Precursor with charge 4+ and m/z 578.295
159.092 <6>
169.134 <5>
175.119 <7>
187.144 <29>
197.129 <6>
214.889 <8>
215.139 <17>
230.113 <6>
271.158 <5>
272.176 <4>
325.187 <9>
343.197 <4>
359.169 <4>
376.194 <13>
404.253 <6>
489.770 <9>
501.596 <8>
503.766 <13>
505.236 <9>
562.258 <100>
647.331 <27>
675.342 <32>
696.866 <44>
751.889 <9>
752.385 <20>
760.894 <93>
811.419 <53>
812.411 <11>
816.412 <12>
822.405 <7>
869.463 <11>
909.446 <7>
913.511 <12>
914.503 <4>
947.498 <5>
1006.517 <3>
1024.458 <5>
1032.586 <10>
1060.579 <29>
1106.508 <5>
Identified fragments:
404.253,y4
271.158,y5++ +H
1106.508,y10
562.258,y15+++
869.463,b7
1006.517,b8 +H
503.766,b8++
812.411,b14-NH3++
272.176,a2
159.092,immonium W
Sequence: WLLRGQDHVVSDFSEHGSLK (fairly high)
Modified residues: none
Calculated monoisotopic mass: 2309.1553 Da
Share of listed intensity explained: 25%
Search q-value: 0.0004
Protein: Delta-1-pyrroline-5-carboxylate synthase (Aldh18a1, Q9Z110)
Protein positions: 762-781

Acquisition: Organism(s): Mus musculus. Sample details: material: nuclear extract; extract: GFP-trap immunoprecipitate. The digest was prepared with trypsin. Recorded with HCD fragmentation (instrument: Q Exactive HF-X).